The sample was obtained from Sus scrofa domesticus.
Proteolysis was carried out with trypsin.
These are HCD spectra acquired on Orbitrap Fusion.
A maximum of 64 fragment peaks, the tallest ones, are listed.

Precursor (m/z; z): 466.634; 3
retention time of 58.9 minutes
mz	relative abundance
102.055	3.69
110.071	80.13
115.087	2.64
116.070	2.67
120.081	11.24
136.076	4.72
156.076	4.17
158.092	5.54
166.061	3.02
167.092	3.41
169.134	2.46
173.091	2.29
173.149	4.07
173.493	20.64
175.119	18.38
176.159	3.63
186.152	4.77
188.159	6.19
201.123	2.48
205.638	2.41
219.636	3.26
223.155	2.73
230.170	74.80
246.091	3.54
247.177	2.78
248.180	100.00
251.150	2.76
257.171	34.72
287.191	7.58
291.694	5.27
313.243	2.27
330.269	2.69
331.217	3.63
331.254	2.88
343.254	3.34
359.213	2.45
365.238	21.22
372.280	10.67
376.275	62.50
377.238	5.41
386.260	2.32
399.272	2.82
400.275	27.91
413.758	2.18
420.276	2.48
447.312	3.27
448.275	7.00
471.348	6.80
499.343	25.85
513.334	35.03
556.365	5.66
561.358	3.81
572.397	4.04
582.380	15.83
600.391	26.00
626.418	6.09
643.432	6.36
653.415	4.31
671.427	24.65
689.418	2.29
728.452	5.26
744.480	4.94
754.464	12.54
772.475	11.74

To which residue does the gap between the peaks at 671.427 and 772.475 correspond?
For a gap of 101.048, the match is threonine (T), with residue mass 101.048.

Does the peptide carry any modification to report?
Reportable modification: yes; a TMT 6/10/11-plex tag on the N-terminus and a TMT 6/10/11-plex tag on K9.

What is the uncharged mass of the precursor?
Neutral mass = 3 × (m/z − 1.00728) = 1396.880 Da.

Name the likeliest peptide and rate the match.
[TMT6plex]-GLVTATIHK[TMT6plex]
Estimated confidence: confident
Next best: none in contention

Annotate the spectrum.
110.071 is immonium H; 173.091 is int TA; 201.123 is int VT; 223.155 is int IH-CO; 230.170 is cleaved tag; 251.150 is int IH; 257.171 is y2(2+); 287.191 is b1; 372.280 is a2; 376.275 is y1; 400.275 is b2; 471.348 is a3; 499.343 is b3; 513.334 is y2; 572.397 is a4; 582.380 is b4-H2O; 600.391 is b4; 626.418 is y3; 643.432 is a5; 653.415 is b5-H2O; 671.427 is b5; 744.480 is a6; 754.464 is b6-H2O; 772.475 is b6

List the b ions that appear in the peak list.
b1, b2, b3, b4, b5 and b6.

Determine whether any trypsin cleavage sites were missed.
Missed cleavages: none.

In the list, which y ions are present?
y1, y2 and y3.

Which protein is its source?
Collagen alpha-1(I) chain (A0A8D0ZGU1), residues 107 to 115 (shared; other genes: 3).